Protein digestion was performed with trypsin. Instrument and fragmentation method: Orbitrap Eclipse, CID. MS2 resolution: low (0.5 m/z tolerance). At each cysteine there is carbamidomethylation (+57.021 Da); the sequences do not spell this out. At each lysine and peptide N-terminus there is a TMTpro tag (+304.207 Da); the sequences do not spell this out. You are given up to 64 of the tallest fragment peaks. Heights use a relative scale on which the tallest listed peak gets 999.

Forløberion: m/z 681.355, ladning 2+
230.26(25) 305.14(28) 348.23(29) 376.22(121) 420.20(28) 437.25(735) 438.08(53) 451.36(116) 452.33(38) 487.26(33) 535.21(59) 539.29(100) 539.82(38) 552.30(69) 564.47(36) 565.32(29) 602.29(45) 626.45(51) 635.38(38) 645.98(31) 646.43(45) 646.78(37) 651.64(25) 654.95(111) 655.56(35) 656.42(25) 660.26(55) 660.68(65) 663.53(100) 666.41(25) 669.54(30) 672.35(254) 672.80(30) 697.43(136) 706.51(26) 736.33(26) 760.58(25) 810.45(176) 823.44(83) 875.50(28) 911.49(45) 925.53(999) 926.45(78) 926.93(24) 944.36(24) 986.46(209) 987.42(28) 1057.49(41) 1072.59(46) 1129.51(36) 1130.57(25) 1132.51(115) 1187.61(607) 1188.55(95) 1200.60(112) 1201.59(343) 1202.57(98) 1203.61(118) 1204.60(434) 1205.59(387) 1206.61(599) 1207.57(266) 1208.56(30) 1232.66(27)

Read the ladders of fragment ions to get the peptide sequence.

The precursor, m/z 681.355 with charge state 2+, has neutral mass 1360.695 Da.

In the y series, reading runs from the C-terminus and begins at water plus a proton (19.018):
y 437.25: +418.23 = a stretch that the mass alone does not identify
y 552.30: +115.05 = D
y 736.33: +184.03 = perhaps A + L/I, or P + S (order unknown)
y 823.44: +87.11 = S
y 986.46: +163.02 = Y
Step from the last y ion to MH+: 375.24 = A with the terminal +304.21

b series from the N-terminal end, starting value H+ (1.007):
b1 376.22: +375.21 = A with the terminal +304.21
b2 539.29: +163.07 = Y
b3 626.45: +87.16 = S
b4 697.43: +70.98 = A
b5 810.45: +113.02 = L/I
b6 925.53: +115.08 = D
b7 1072.59: +147.06 = F
b8 1187.61: +115.02 = D
End of the b ladder to MH+ - H2O: 156.08 = R

The match is the peptide AYSAIDFDR. Its calculated mass is 1360.695 Da. These steps cannot tell L from I.

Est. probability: 99%
Peaks accounted for:
ion	m/z
a1	348.23
b1	376.22
y3-NH3	420.20
y3	437.25
y3 iso1	438.08
y4-NH3	535.21
b2	539.29
y4	552.30
b3	626.45
p-H2O++	672.35
b4	697.43
y6	736.33
b5	810.45
y7	823.44
b6	925.53
b6 iso1	926.45
y8	986.46
y8 iso1	987.42
b7	1072.59
b8	1187.61
b8 iso1	1188.55